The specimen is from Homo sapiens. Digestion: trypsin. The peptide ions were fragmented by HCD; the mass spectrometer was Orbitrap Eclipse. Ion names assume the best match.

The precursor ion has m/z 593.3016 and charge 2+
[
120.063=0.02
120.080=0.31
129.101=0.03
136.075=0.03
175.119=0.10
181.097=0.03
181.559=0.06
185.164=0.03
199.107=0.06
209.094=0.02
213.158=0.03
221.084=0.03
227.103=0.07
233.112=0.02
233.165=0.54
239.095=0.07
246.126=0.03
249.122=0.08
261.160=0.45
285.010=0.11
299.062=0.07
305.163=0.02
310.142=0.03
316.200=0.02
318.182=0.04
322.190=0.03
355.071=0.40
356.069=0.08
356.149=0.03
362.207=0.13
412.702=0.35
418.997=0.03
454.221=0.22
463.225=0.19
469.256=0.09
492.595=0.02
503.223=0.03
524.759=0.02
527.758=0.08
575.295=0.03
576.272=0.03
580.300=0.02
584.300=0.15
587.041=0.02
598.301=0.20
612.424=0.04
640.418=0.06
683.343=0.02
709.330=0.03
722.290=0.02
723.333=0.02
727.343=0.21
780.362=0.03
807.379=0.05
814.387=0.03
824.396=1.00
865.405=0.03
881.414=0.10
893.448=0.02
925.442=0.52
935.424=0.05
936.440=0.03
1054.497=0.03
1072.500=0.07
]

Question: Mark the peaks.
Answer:
| m/z | ion |
|---|---|
| 175.119 | y1 |
| 322.190 | y2 |
| 469.256 | y3 |
| 598.301 | y4 |
| 727.343 | y5 |
| 824.396 | y6 |
| 412.702 | y6++ |
| 925.442 | y7 |
| 463.225 | y7++ |
| 1072.500 | y8 |
| 261.160 | b2 |
| 362.207 | b3 |
| 305.163 | y2-NH3 |
| 709.330 | y5-H2O |
| 454.221 | y7-H2O++ |
| 1054.497 | y8-H2O |
| 527.758 | y8-H2O++ |
| 233.165 | a2 |
| 584.300 | precursor-H2O++ |
| 181.097 | TP-H2O internal |
| 199.107 | TP internal |
| 209.094 | PE-H2O internal |
| 227.103 | PE internal |
| 249.122 | FT internal |
| 120.080 | imm(F) |

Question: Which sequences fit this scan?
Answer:
1. LFTPEEFFR [99%]

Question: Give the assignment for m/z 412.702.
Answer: That peak, m/z 412.702, is y6++: the last 6 residues (PEEFFR), charge 2+.

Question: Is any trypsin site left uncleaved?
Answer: There are none.

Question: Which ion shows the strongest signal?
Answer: That peak, m/z 824.396, is y6: the last 6 residues (PEEFFR), charge 1+.

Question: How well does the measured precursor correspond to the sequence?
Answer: From the calculated m/z, 593.3006, an error of +1.7 ppm follows.